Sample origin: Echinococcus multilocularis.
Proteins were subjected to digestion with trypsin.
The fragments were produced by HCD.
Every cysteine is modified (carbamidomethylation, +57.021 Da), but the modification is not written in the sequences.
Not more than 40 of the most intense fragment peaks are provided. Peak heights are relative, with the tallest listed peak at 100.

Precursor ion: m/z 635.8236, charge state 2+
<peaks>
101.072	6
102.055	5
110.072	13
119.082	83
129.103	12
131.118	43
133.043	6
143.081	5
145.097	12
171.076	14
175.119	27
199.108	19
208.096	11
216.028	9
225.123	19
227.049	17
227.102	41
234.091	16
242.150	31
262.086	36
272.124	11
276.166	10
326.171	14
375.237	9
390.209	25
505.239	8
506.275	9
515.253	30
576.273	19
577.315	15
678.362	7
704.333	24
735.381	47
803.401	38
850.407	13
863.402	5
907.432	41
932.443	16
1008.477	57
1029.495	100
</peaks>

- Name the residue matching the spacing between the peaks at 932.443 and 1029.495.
  Gap of 97.052 observed, consistent with residue mass 97.053 for proline (P).

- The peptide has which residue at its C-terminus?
  It is arginine (R).

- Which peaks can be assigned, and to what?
  y1 = 175.119 | y3 = 390.209 | y4 = 505.239 | y5 = 576.273 | y6 = 704.333 | y7 = 803.401 | y8 = 932.443 | y9 = 1029.495 | y9 2+ = 515.253 | b2 = 242.150 | b2-NH3 = 225.123 | int(PEV) = 326.171 | immonium Q = 101.072 | immonium E = 102.055

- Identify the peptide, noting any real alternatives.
  LQPEVQADSQR 99%